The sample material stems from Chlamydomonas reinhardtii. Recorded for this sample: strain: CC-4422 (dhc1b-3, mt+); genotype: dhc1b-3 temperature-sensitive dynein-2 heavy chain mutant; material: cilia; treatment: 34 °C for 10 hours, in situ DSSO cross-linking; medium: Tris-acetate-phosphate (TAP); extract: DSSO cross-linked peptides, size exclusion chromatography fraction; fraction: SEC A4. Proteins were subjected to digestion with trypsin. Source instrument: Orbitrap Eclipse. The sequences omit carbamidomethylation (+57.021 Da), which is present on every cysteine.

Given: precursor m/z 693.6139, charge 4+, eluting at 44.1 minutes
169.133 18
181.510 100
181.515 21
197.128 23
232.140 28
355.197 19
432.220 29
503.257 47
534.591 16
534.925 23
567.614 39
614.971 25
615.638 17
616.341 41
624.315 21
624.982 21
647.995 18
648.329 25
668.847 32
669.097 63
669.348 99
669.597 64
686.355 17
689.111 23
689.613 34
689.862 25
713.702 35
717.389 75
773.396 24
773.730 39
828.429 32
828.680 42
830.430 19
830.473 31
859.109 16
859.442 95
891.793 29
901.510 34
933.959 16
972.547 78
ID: VPSGLPELLHCTGMAHVAALTLAAEGR (probable)
Mods: only the fixed ones | Calculated mass: 2770.4258 Da | Measured neutral mass: 2770.426 Da
Peaks accounted for:
mz,ion
232.140,y2
432.220,y4
503.257,y5
616.341,y6
717.389,y7
830.473,y8
901.510,y9
972.547,y10
773.396,y22+++
859.109,y25+++
668.847,y26++++
197.128,b2
567.614,b16+++
624.315,b18+++
647.995,b19+++
169.133,a2
689.111,prec-H2O++++
355.197,int(PSGL)
648.329,b19+++ iso1
669.097,y26++++ iso1
669.348,y26++++ iso2
669.597,y26++++ iso3
773.730,y22+++ iso1